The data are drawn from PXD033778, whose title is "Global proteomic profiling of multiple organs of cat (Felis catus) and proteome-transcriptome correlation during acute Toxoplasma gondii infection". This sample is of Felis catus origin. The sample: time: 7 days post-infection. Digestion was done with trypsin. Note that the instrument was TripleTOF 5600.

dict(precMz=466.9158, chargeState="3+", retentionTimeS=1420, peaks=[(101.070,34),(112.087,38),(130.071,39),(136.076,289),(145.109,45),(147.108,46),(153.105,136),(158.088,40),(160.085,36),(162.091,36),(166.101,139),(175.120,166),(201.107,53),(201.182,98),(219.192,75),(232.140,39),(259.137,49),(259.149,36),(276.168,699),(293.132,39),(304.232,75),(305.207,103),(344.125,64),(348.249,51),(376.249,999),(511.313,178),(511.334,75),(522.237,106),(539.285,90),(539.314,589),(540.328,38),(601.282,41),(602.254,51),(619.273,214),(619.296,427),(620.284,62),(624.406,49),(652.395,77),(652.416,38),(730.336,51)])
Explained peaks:
ion	m/z
y1 +R	175.12
y2 +T	276.17
y4 +MD	522.24
y5 +P	619.30
b1 +[iTRAQ8plex]-A	376.25
b2 +Y	539.31
b3 +L	652.40
y2-NH3	259.14
y5-H2O	601.28
y5-NH3	602.25
y6-NH3	730.34
a1	348.25
a2	511.31
a3	624.41
imm. Q	101.07
imm. R-NH3	112.09
imm. Y	136.08
First choice: [iTRAQ8plex]-AYLQPMDTR, confident, 99%
Modified residues: an iTRAQ 8-plex tag on the N-terminus; Mass error: -1.7 ppm; Share of listed intensity explained: 71%; Bonds covered: 7 of 8; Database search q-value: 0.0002; Source protein: Trafficking protein particle complex subunit 13 (TRAPPC13, A0ABI7ZJT5); Taxon: Felis catus